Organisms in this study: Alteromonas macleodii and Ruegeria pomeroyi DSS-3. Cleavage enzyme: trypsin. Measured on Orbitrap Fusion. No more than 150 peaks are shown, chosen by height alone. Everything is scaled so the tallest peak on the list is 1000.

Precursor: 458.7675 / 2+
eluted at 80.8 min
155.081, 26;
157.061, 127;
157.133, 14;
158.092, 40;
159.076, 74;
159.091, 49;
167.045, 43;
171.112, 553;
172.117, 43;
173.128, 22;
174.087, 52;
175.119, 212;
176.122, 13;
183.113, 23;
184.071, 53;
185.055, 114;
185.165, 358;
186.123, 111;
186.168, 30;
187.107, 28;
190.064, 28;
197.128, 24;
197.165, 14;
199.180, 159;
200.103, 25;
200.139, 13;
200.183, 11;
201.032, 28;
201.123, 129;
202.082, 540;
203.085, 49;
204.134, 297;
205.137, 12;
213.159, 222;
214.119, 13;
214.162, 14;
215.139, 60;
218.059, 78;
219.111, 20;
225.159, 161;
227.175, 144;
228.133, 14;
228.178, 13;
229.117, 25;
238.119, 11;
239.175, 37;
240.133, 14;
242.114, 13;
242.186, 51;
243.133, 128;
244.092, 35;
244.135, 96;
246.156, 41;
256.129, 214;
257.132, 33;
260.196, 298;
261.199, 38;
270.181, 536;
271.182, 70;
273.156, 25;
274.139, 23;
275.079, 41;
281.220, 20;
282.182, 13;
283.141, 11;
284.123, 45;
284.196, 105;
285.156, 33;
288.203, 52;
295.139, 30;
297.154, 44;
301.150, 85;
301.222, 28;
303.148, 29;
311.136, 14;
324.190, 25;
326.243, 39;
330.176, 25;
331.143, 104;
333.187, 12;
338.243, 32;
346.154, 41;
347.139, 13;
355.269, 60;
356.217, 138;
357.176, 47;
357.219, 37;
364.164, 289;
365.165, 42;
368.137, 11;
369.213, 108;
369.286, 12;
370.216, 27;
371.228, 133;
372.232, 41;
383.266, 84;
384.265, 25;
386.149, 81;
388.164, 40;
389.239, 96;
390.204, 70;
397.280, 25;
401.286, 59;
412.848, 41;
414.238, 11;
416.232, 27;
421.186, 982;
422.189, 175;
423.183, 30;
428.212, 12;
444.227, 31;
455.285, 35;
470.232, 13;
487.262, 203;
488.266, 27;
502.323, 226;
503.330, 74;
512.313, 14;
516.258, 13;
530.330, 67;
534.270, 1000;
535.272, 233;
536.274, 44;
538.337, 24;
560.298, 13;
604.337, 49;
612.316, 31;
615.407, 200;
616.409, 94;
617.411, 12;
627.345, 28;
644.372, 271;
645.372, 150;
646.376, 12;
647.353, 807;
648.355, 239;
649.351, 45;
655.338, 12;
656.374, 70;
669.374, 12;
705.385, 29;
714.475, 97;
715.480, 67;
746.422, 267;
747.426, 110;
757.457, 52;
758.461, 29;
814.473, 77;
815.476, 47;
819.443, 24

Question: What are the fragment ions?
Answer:
171.112 → b2
172.117 → b2 isotope
185.165 → LV-CO internal
186.123 → y2-H2O
186.168 → LV-CO internal isotope
187.107 → y2-NH3
190.064 → GC(+57.02)-CO internal
199.180 → LL-CO internal
200.183 → LL-CO internal isotope
204.134 → y2
205.137 → y2 isotope
213.159 → LV internal
214.162 → LV internal isotope
218.059 → GC(+57.02) internal
227.175 → LL internal
228.178 → LL internal isotope
242.186 → a3
270.181 → b3
271.182 → b3 isotope
275.079 → GC(+57.02)G internal
284.196 → LLG internal
326.243 → LVL internal
331.143 → LGC(+57.02) internal
346.154 → y3-H2O
347.139 → y3-NH3
355.269 → a4
364.164 → y3
365.165 → y3 isotope
383.266 → b4
384.265 → b4 isotope
388.164 → LGC(+57.02)G internal
421.186 → y4
422.189 → y4 isotope
444.227 → LLGC(+57.02) internal
534.270 → y5
535.272 → y5 isotope
536.274 → y5 2nd isotope
647.353 → y6
648.355 → y6 isotope
746.422 → y7
747.426 → y7 isotope

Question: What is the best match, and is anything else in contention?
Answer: GLVLLGC(+57.02)GK [0.99]
Likely also present: TGINELLR [z=2] - b2 159.076, y1 175.119, y2 288.203, y3 401.286, y4 530.330, y5 644.372, y6 757.457, y7 814.473